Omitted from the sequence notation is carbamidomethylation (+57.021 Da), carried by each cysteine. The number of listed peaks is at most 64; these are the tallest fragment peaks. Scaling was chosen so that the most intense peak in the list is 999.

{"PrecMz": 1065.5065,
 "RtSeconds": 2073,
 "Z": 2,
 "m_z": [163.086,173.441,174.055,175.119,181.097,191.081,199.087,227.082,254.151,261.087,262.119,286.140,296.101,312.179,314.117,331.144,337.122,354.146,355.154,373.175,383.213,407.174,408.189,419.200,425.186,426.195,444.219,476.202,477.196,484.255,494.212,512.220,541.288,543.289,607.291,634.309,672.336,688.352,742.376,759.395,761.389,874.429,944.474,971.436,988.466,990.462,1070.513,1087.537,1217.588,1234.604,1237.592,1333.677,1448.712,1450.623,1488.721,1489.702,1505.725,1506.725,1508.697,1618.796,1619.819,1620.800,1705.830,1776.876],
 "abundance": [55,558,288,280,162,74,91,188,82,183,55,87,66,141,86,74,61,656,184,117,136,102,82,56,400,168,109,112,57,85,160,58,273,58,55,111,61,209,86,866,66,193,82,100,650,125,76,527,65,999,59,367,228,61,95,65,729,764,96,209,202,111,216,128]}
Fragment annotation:
175.12 → y1 +R
312.18 → y2 +H
383.21 → y3 +A
541.29 → y5 +GT
688.35 → y6 +F
759.40 → y7 +A
874.43 → y8 +D
988.47 → y9 +N
1087.54 → y10 +V
1234.60 → y11 +F
1333.68 → y12 +V
1448.71 → y13 +D
1505.73 → y14 +G
1618.80 → y15 +L
1705.83 → y16 +S
1776.88 → y17 +A
354.15 → b2 +YW(+3.99)
425.19 → b3 +A
512.22 → b4 +S
742.38 → y7-NH3
971.44 → y9-NH3
1070.51 → y10-NH3
1217.59 → y11-NH3
1488.72 → y14-NH3
407.17 → b3-H2O
494.21 → b4-H2O
607.29 → b5-H2O
262.12 → internal-W(+3.99)A
286.14 → internal-LGD
373.18 → internal-SLGD
1506.73 → y14 iso1
Possible identities:
- YW(+3.99)ASLGDVFVNDAFGTAHR, 85%
Formula: C97H136N26O29; Error: +0.8 ppm; Explained intensity: 70%; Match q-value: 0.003; Protein match: Phosphoglycerate kinase (pgk, Q8RFN7); Residues: 137-155; Protein's organism: Fusobacterium nucleatum

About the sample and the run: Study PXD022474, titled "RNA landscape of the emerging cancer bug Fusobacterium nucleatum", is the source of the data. The sample comes from Fusobacterium nucleatum subsp. nucleatum ATCC 23726. Conditions of this sample: strain: ATCC 23726. Peptides were produced with trypsin as the protease. Acquisition details: instrument Orbitrap Fusion, fragmentation HCD.